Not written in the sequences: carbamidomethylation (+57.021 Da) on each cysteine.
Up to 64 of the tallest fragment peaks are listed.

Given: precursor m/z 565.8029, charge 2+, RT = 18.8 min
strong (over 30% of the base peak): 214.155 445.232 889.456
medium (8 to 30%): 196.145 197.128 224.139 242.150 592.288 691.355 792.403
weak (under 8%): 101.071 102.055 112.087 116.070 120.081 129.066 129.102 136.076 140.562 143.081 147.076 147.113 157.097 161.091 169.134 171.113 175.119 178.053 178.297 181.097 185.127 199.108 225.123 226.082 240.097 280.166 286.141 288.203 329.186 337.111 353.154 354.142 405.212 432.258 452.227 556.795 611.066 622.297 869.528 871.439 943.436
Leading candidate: QIPTVCGSLR
Estimated probability: 99%
Theoretical neutral mass: 1129.5914 Da; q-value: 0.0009
Interpreted peaks:
175.119  y1
288.203  y2
432.258  y4
592.288  y5
691.355  y6
792.403  y7
889.456  y8
445.232  y8²⁺
242.150  b2
871.439  y8-H2O
224.139  b2-H2O
225.123  b2-NH3
101.071  a1
214.155  a2
556.795  p-H2O²⁺
171.113  internal-PT-CO
181.097  internal-PT-H2O
199.108  internal-PT
112.087  imm R-NH3

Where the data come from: The digestion used trypsin. For these measurements the instrument was Orbitrap Fusion Lumos.